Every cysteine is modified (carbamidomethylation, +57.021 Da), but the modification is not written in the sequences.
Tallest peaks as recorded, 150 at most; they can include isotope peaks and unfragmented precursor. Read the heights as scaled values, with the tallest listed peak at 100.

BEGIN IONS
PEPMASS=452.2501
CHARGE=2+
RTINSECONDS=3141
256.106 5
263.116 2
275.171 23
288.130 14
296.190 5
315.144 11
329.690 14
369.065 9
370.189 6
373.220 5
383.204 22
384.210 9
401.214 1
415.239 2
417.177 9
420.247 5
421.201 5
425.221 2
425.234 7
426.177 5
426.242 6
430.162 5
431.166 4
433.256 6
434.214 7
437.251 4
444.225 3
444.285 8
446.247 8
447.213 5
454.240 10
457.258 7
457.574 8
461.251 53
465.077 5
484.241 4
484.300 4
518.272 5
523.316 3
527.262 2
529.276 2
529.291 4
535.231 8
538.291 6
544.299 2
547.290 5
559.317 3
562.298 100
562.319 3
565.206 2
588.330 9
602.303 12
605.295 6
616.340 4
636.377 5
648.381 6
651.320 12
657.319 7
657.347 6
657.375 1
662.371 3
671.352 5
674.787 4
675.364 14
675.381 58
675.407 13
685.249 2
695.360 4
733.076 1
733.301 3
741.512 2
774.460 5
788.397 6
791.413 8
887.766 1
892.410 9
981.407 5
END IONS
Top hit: EVITWAGK [0.99]
Modifications: none
Monoisotopic mass: 902.4862 Da
Precursor error: -0.6 ppm
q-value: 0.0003
Protein's organism: Schizosaccharomyces pombe
Order not fixed by the main ion series: E1-V2, A6-K8
Explained peaks:
275.171,y(3)
315.144,int. WAG
444.225,y(4)-NH3
461.251,y(4)
562.298,y(5)
657.375,y(6)-H2O
675.381,y(6)

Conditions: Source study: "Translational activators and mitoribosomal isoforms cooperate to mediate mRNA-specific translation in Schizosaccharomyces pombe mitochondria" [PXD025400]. Source species: Schizosaccharomyces pombe 927. Recorded for this sample: material: mitochondria; extract: anti-cMyc immunoprecipitate. Protein digestion was performed with trypsin. Note that the instrument was timsTOF Pro.